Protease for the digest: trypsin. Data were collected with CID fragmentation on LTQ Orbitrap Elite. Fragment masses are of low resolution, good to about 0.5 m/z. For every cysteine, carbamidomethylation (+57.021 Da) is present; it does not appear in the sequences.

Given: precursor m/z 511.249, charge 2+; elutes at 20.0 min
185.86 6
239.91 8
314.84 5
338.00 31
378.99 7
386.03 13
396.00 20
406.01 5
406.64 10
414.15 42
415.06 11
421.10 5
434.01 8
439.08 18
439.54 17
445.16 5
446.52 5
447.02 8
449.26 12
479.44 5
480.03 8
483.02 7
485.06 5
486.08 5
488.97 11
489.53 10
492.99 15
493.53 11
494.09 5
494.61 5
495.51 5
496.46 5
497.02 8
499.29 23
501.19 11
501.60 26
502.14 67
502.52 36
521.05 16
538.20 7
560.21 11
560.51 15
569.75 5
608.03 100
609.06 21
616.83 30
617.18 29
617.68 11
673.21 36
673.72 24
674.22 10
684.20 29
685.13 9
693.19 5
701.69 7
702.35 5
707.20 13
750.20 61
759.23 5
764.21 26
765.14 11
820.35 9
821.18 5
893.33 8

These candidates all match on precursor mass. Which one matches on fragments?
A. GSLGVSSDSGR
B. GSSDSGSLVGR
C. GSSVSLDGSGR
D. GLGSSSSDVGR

A. Per candidate, the matched b and y ions number 10 for A, 5 for B, 3 for C and 5 for D.

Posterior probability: 0.99
Ions assigned:
mz,ion
608.03,y6+
502.14,precursor-H2O++
414.15,b5+
764.21,y8+
609.06,y6+ isotope
439.08,y9++
521.05,y5+
707.20,y7+
501.19,b6+
560.21,a7+
765.14,y8+ isotope
415.06,b5+ isotope
434.01,y4+